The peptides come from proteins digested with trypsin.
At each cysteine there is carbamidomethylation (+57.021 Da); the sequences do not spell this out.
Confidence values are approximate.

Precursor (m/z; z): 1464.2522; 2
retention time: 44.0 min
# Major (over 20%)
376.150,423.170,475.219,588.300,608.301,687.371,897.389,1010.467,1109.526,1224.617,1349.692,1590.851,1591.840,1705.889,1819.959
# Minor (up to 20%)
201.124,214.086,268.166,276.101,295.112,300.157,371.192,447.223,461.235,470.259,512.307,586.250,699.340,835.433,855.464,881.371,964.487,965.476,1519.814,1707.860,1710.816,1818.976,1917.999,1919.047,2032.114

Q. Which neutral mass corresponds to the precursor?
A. 2926.490 Da, which is the difference m/z − 1.00728 multiplied by 2.

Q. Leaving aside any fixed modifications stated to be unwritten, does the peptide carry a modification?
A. Yes, the peptide bears oxidation on M2.

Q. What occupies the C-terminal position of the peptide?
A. Lysine [K].

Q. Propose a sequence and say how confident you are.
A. FM[+15.9949]QPDYVLVIDPGLVFIENIFANEK
Estimated confidence: 99%

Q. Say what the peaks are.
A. {"461.235": "y4", "608.301": "y5", "835.433": "y7", "964.487": "y8", "1224.617": "y10", "1590.851": "y14", "1705.889": "y15", "1818.976": "y16", "1917.999": "y17", "295.112": "b2", "423.170": "b3", "897.389": "b7", "1010.467": "b8", "1109.526": "b9", "268.166": "internal PGL", "376.150": "internal PDY", "470.259": "internal IENI", "475.219": "internal PDYV", "588.300": "internal PDYVL", "687.371": "internal PDYVLV"}

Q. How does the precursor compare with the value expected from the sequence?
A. +2.5 ppm, based on a calculated m/z of 1464.2486.